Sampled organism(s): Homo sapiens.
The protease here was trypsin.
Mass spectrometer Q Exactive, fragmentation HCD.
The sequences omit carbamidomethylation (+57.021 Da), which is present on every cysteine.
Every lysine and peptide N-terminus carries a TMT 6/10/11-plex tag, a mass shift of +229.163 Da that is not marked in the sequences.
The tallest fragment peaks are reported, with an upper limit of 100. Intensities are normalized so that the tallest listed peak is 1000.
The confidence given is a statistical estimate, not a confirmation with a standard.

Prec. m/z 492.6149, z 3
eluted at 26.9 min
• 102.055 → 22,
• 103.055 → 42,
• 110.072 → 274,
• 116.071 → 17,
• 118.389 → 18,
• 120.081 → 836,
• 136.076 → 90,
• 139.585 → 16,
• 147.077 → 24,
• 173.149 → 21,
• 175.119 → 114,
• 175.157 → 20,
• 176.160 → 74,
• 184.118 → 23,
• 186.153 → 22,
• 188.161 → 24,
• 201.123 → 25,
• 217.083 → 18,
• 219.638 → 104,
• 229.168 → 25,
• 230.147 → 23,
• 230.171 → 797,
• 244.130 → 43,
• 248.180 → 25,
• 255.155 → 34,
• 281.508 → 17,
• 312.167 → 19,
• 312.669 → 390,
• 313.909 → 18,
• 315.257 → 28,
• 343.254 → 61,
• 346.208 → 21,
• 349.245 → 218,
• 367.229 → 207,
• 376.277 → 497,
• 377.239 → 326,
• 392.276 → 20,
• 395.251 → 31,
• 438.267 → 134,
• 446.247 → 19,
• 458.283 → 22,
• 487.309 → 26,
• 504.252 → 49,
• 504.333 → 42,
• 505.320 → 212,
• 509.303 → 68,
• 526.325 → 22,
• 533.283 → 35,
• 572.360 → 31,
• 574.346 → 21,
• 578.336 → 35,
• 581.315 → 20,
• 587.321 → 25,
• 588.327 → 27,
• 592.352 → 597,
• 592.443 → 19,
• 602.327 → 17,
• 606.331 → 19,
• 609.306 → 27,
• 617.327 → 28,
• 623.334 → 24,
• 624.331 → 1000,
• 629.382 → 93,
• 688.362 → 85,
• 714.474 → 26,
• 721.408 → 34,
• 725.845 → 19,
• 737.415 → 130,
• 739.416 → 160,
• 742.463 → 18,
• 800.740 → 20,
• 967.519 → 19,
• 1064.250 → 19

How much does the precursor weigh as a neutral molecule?
M = (m/z − 1.00728) × 3 = 1474.823 Da.

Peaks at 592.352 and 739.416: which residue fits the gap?
The step is 147.064; phenylalanine (F) has residue mass 147.068 and matches it.

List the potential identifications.
HAADIFSEK, high, 99%

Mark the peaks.
376.28 (y1) | 505.32 (y2) | 592.35 (y3) | 739.42 (y4) | 367.23 (b1) | 184.12 (b1++) | 438.27 (b2) | 219.64 (b2++) | 509.30 (b3) | 255.16 (b3++) | 624.33 (b4) | 312.67 (b4++) | 737.42 (b5) | 487.31 (y2-H2O) | 574.35 (y3-H2O) | 721.41 (y4-H2O) | 217.08 (int SE) | 102.06 (imm. E) | 110.07 (imm. H) | 120.08 (imm. F) | 230.17 (intact tag)

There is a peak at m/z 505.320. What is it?
m/z 505.320, ion y2, the last 2 residues (EK), charge 1+.